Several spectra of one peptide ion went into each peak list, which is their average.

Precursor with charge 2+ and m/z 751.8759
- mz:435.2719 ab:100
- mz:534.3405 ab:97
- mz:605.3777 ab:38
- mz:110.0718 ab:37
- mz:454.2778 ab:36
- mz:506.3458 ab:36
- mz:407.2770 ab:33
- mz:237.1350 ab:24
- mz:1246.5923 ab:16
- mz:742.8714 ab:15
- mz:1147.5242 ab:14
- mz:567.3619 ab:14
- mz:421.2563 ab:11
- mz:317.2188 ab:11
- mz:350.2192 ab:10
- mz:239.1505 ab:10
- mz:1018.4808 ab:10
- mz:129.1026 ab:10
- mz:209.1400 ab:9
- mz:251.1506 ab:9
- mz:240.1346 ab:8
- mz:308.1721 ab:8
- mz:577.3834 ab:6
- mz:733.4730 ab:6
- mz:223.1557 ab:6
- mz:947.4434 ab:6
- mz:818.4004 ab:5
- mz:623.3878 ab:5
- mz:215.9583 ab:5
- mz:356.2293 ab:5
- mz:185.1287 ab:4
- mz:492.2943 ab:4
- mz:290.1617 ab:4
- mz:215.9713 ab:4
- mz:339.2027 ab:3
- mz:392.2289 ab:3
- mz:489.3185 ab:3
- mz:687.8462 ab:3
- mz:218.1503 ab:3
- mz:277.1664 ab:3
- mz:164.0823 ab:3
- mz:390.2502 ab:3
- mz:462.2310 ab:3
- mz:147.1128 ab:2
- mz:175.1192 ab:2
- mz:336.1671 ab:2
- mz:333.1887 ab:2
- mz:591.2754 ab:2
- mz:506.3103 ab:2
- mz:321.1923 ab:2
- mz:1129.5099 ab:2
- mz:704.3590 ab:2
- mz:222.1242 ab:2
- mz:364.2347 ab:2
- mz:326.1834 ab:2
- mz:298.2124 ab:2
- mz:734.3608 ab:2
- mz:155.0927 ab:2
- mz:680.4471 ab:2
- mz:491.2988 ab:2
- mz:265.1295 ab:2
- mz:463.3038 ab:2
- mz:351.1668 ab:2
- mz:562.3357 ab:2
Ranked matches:
#1 QKVEAENLEESAR: 0.99
Modified residues: none | Elemental formula: C61H103N19O25 | Intensity explained: 16% | Order not shown by the fragments: S11-A12
What each peak is: y11+ (1246.5923), prec-H2O++ (742.8714), y10+ (1147.5242), b2-H2O+ (239.1505), y9+ (1018.4808), b2-NH3+ (240.1346), y8+ (947.4434), y7+ (818.4004), b3+ (356.2293), b3-NH3+ (339.2027), y12++ (687.8462), y4+ (462.2310), y1+ (175.1192), y3+ (333.1887), y5+ (591.2754), y10-H2O+ (1129.5099), y6+ (704.3590)

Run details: Source organism: Escherichia coli. Fragmented using HCD.